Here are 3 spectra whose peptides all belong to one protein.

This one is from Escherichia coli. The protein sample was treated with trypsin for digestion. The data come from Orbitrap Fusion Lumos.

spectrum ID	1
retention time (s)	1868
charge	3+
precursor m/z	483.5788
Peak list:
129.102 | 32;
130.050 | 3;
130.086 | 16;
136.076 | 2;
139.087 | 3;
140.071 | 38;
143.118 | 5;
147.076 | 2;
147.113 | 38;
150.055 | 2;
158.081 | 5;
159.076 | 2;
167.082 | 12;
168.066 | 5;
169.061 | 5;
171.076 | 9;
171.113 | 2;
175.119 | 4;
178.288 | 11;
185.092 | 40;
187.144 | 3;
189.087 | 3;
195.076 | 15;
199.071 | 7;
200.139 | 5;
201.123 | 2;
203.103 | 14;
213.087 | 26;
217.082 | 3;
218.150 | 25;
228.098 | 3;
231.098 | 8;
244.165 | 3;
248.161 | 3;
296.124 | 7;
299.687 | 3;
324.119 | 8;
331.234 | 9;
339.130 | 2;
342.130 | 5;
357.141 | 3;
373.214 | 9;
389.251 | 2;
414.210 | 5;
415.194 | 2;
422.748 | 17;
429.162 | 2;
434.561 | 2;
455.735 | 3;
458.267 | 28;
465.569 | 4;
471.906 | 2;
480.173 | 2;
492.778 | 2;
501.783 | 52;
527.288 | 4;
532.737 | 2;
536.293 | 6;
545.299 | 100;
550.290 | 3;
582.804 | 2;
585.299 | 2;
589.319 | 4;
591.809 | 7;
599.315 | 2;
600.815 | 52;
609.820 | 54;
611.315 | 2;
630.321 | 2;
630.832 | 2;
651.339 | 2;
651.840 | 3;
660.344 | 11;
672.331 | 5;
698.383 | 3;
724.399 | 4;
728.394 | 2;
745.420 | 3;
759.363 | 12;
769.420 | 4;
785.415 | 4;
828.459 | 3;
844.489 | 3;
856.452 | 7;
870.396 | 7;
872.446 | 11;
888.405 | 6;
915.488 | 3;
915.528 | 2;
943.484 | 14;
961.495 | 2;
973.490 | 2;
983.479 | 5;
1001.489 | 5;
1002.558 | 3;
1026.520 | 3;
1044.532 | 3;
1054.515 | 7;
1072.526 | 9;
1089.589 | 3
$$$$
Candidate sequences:
1) ETESSAVREELAK (confident, 99%)
Fragment ions:
147.113,y1
218.150,y2
331.234,y3
589.319,y5
745.420,y6
373.214,y6^2
844.489,y7
422.748,y7^2
915.528,y8
458.267,y8^2
1002.558,y9
501.783,y9^2
1089.589,y10
545.299,y10^2
609.820,y11^2
660.344,y12^2
231.098,b2
129.102,y1-H2O
130.086,y1-NH3
200.139,y2-H2O
201.123,y2-NH3
728.394,y6-NH3
492.778,y9-H2O^2
536.293,y10-H2O^2
600.815,y11-H2O^2
651.339,y12-H2O^2
213.087,b2-H2O
342.130,b3-H2O
429.162,b4-H2O
203.103,a2
143.118,internal AV-CO
159.076,internal SA
171.113,internal AV
189.087,internal ES-CO
199.071,internal ES-H2O
217.082,internal ES
415.194,internal REE
651.840,y12-H2O^2 13C

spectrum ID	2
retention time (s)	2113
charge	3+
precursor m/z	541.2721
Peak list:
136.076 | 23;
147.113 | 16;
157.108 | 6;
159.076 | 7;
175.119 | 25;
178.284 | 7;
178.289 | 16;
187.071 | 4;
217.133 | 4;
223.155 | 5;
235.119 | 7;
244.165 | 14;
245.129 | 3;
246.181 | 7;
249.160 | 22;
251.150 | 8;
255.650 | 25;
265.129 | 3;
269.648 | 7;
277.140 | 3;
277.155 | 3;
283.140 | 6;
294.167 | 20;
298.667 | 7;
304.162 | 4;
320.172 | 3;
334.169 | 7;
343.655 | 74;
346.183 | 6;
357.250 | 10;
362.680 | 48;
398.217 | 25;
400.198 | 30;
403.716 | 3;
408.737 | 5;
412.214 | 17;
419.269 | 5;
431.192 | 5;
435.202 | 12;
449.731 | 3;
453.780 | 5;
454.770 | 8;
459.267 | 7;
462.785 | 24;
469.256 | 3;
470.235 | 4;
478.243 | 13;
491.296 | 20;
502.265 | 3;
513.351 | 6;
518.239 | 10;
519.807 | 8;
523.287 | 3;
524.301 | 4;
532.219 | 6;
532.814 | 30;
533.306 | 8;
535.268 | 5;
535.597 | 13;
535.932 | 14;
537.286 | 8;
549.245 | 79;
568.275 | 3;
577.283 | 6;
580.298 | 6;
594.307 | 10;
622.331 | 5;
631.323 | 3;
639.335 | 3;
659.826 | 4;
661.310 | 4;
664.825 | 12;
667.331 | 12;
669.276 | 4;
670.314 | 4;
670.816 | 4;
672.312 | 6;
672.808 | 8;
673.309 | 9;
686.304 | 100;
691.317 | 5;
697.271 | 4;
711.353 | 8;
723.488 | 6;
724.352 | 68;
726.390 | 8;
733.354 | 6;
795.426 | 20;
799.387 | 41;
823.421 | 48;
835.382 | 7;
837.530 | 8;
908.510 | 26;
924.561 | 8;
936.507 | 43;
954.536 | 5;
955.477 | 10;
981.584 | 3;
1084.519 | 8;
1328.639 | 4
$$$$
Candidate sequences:
1) RHPFEGVLHNMER (confident, 99%)
Fragment ions:
175.119,y1
304.162,y2
435.202,y3
549.245,y4
686.304,y5
343.655,y5^2
799.387,y6
400.198,y6^2
449.731,y7^2
955.477,y8
478.243,y8^2
1084.519,y9
1328.639,y11
664.825,y11^2
733.354,y12^2
294.167,b2
269.648,b4^2
667.331,b5
334.169,b5^2
724.352,b6
362.680,b6^2
823.421,b7
412.214,b7^2
936.507,b8
537.286,b9^2
594.307,b10^2
659.826,b11^2
157.108,y1-H2O
532.219,y4-NH3
669.276,y5-NH3
277.140,b2-NH3
639.335,a5
795.426,a7
908.510,a8
535.268,precursor-H2O^3
535.597,precursor-NH3^3
159.076,internal EG-CO
187.071,internal EG
217.133,internal PF-CO
223.155,internal LH-CO
235.119,internal HP
245.129,internal PF
251.150,internal LH
431.192,internal PFEG
535.932,precursor-NH3^3 13C

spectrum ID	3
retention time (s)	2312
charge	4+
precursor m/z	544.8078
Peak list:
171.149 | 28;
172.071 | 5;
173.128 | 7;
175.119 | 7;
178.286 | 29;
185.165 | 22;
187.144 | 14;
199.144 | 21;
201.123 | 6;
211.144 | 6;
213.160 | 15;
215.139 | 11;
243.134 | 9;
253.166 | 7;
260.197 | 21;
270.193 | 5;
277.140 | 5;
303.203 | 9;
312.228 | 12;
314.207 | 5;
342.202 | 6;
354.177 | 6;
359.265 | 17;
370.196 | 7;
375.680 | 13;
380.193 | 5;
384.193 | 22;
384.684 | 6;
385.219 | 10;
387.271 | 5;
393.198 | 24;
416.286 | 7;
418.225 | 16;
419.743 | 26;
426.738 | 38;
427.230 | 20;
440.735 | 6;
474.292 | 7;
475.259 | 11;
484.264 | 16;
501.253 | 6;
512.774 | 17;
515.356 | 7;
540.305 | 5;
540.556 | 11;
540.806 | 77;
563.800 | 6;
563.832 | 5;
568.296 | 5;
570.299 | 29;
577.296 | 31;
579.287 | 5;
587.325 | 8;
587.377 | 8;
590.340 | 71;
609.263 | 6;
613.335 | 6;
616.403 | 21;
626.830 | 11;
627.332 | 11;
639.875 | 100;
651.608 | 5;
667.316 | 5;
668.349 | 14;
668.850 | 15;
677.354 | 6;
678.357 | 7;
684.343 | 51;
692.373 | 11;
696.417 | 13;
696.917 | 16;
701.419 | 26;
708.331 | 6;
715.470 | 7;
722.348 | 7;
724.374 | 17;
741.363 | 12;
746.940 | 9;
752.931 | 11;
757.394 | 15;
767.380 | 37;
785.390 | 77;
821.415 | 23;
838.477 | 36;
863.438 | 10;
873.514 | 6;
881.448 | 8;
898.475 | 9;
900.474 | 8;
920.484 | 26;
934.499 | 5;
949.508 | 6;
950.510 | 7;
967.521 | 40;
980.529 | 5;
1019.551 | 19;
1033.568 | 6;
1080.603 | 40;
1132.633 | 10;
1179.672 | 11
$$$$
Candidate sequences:
1) LRDQGNTIVVIEHNLDVIK (confident, 99%)
Fragment ions:
260.197,y2
359.265,y3
474.292,y4
587.377,y5
701.419,y6
838.477,y7
419.743,y7^2
967.521,y8
484.264,y8^2
1080.603,y9
540.806,y9^2
1179.672,y10
590.340,y10^2
639.875,y11^2
696.417,y12^2
746.940,y13^2
270.193,b2
385.219,b3
570.299,b5
684.343,b6
785.390,b7
393.198,b7^2
898.475,b8
949.508,y8-H2O
475.259,y8-H2O^2
253.166,b2-NH3
277.140,b5-NH3^2
667.316,b6-NH3
767.380,b7-H2O
384.193,b7-H2O^2
384.684,b7-NH3^2
881.448,b8-NH3
440.735,b8-H2O^2
900.474,b16-H2O^2
757.394,a7
540.305,precursor-H2O^4
540.556,precursor-NH3^4
171.149,internal VV-CO
172.071,internal GN
185.165,internal IV-CO
187.144,internal TI-CO
199.144,internal VV
213.160,internal IV
215.139,internal TI
243.134,internal IE
312.228,internal IVV
314.207,internal TIV
342.202,internal VIE
380.193,internal IEH
696.917,y12^2 13C

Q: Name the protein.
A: UvrABC system protein A (uvrA, Q8X5U9).

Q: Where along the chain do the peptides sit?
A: RHPFEGVLHNMER (371-383), ETESSAVREELAK (387-399), LRDQGNTIVVIEHNLDVIK (878-896).

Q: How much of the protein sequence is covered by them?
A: 5% coverage, from 45 of 940 residues.